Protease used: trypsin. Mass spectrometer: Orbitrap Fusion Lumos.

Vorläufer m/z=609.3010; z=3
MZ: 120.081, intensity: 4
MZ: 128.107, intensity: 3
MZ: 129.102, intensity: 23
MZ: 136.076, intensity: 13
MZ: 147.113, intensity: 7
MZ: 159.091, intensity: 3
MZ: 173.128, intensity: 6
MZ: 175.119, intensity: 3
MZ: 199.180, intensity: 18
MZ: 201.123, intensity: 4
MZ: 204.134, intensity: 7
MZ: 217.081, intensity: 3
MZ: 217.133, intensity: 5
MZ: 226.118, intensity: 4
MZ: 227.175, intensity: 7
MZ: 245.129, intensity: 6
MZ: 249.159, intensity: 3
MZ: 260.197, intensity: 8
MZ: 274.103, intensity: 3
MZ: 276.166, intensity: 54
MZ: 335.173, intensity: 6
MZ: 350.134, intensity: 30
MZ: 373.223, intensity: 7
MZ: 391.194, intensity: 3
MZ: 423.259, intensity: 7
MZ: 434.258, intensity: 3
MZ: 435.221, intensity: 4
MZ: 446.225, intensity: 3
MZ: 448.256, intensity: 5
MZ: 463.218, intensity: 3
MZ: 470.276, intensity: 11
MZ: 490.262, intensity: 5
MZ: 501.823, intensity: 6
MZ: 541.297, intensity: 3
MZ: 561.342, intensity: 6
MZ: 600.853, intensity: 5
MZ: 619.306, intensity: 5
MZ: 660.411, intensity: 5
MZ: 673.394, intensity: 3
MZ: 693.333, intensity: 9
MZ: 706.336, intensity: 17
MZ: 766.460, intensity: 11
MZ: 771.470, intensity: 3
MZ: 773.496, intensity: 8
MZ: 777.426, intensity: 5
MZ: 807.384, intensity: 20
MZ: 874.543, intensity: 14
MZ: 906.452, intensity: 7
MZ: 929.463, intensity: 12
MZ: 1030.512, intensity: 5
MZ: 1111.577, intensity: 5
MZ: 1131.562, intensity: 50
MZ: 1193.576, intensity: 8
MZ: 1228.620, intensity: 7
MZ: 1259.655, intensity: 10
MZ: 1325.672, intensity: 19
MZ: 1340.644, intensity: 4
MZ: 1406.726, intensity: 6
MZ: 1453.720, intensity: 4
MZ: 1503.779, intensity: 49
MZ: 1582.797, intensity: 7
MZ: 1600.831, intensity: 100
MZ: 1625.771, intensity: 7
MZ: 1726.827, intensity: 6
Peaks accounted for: 175.119 (y(1)), 693.333 (y(6)), 929.463 (y(8)), 1030.512 (y(9)), 1193.576 (y(10)), 1340.644 (y(11)), 1453.720 (y(12)), 1625.771 (y(14)), 1726.827 (y(15)), 201.123 (b(2)), 173.128 (a(2)), 120.081 (Imm-F), 136.076 (Imm-Y)
Proposed peptide: VTGDLFYTHVTTMGQR (very likely)
Elemental formula: C80H124N22O25S | Calculated monoisotopic mass: 1824.8829 Da | Error: -0.9 ppm | Matched intensity: 12% | Measured neutral mass: 1824.881 Da | Residues whose order the peaks leave open: G3-D4, H9-V10, T11-Q15